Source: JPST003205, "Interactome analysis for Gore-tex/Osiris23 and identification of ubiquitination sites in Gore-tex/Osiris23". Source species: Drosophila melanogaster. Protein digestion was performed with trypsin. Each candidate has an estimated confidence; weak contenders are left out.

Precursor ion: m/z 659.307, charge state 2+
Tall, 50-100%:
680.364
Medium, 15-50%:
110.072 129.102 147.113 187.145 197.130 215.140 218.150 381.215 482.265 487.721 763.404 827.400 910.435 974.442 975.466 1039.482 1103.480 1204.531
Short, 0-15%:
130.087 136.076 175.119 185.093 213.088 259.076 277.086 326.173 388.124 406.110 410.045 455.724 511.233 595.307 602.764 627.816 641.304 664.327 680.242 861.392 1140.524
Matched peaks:
m/z 147.113: y1+
m/z 218.150: y2+
m/z 381.215: y3+
m/z 482.265: y4+
m/z 680.364: y6+
m/z 827.400: y7+
m/z 974.442: y8+
m/z 487.721: y8++
m/z 1103.480: y9+
m/z 1204.531: y10+
m/z 602.764: y10++
m/z 215.140: b2+
m/z 129.102: y1-H2O+
m/z 130.087: y1-NH3+
m/z 763.404: y7-CH4SO+
m/z 910.435: y8-CH4SO+
m/z 455.724: y8-CH4SO++
m/z 1039.482: y9-CH4SO+
m/z 1140.524: y10-CH4SO+
m/z 197.130: b2-H2O+
m/z 326.173: b3-H2O+
m/z 187.145: a2+
m/z 259.076: int. EM(ox)-H2O
m/z 277.086: int. EM(ox)
m/z 136.076: Imm-Y
Leading candidate: ITEM(ox)M(ox)PTTYAK, almost certain
Intensity explained: 76%; Protein: Nuclear cap-binding protein subunit 1 (Cbp80, Q7K4N3); Location: 468-478; Species: Drosophila melanogaster; Measured neutral mass: 1316.599 Da